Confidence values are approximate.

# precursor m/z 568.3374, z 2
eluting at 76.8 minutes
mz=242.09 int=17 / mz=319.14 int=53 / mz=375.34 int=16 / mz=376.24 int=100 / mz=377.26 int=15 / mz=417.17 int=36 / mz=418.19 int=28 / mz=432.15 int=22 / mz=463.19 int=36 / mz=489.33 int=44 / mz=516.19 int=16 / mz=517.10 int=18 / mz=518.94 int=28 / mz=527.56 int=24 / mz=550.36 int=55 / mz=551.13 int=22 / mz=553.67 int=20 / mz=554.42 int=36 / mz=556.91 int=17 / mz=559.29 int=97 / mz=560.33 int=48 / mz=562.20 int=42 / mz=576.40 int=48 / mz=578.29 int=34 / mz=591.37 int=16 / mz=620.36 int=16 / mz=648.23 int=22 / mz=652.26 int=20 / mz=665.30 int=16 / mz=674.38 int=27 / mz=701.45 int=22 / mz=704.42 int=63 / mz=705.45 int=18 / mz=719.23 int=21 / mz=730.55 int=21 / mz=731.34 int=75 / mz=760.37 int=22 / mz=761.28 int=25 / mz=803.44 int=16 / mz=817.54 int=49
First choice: NGFIQSLK[TMT6plex], secure, 99%
Modified residues: a TMT 6/10/11-plex tag on K8
Elemental formula: C49[13C]4H87N12[15N]O14
Explained intensity: 40%
Bond coverage: 5 of 7
Protein match: Immunoglobulin G-binding protein A (spa, P38507)
Observed mass: 1134.660 Da
Interpreted peaks:
mz,ion
376.24,y1+
489.33,y2+
576.40,y3+
704.42,y4+
817.54,y5+
319.14,b3+
432.15,b4+
760.37,b7+
559.29,parent-H2O++
377.26,y1+ iso1
705.45,y4+ iso1

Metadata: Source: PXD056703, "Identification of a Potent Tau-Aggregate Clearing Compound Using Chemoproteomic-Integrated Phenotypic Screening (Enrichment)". Species: Homo sapiens. Recorded for this sample: strain: SH-SY5Y; material: cell lysate; extract: streptavidin enrichment of probe-labelled proteins. The digest was prepared with trypsin. Recorded with CID fragmentation (instrument: Orbitrap Fusion Lumos). Fragment masses are of low resolution, good to about 0.5 m/z.